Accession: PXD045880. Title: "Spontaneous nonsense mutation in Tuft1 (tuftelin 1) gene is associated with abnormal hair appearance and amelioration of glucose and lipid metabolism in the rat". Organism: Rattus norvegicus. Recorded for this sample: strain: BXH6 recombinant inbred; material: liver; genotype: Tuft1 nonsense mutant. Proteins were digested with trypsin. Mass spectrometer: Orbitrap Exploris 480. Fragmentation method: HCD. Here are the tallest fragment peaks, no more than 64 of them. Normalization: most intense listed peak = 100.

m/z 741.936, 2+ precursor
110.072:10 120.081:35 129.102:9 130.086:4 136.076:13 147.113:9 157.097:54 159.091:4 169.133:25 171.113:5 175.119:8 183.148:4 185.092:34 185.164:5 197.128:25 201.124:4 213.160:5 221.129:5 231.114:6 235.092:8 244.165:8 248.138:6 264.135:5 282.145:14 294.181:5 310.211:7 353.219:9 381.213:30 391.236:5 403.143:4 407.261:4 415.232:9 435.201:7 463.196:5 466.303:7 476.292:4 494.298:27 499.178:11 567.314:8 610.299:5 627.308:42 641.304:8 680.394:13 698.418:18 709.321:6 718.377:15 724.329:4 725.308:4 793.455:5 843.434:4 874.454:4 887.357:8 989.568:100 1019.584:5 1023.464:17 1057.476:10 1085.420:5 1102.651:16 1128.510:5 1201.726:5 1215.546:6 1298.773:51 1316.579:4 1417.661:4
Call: SPPVIPVLQEIYK
ID confidence: 99%
Formula: C71H115N15O19 | Calculated mass: 1481.8494 Da | Bonds covered: 6 of 12
Marked peaks:
- y1, 147.113
- y8, 989.568
- y9, 1102.651
- y10, 1201.726
- y11, 1298.773
- y12^2, 698.418
- b2, 185.092
- b3, 282.145
- b4, 381.213
- b5, 494.298
- y1-18, 129.102
- y1-17, 130.086
- b3-18, 264.135
- b5-18, 476.292
- a2, 157.097
- a4, 353.219
- a5, 466.303
- internal PV-28, 169.133
- internal VI-28, 185.164
- internal PV, 197.128
- internal VI, 213.160
- internal PPV, 294.181
- internal PVI, 310.211
- internal PVLQE, 567.314
- internal PVLQEI, 680.394
- Y immonium, 136.076